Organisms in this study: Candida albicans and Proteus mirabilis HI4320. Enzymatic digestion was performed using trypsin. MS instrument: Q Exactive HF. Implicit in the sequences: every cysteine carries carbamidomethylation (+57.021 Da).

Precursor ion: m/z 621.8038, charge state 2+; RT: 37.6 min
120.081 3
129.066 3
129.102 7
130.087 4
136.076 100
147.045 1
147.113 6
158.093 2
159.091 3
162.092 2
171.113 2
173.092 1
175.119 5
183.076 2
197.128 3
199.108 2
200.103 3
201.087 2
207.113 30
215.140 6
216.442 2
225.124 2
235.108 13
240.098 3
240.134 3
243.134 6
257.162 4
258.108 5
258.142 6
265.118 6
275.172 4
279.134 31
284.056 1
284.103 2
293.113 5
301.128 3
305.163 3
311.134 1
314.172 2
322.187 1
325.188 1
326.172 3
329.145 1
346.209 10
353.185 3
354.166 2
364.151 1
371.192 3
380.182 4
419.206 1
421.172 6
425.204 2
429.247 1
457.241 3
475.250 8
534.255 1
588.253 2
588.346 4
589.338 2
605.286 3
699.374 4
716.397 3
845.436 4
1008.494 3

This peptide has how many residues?
It has 10 residues.

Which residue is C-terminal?
Lysine, i.e. K.

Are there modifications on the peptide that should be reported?
No, none.

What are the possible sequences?
1. YAYEQIEAQK | 99%

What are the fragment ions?
136.076  Imm-Y
207.113  a2
235.108  b2
346.209  y3
475.250  y4
129.102  y1-H2O
421.172  int. YEQ
243.134  int. IE
147.113  y1
215.140  int. IE-CO
265.118  int. YE-CO
258.142  y2-NH3
293.113  int. YE
258.108  int. EQ
699.374  y6-NH3
130.087  y1-NH3
257.162  y2-H2O
275.172  y2
845.436  y7
200.103  int. AQ
716.397  y6
457.241  y4-H2O
240.098  int. EQ-H2O
371.192  int. EQI
1008.494  y8
225.124  int. IE-H2O
201.087  int. EA
314.172  int. IEA
183.076  int. EA-H2O
534.255  int. YEQI
364.151  int. AYE
329.145  int. EAQ
311.134  int. EAQ-H2O
173.092  int. EA-CO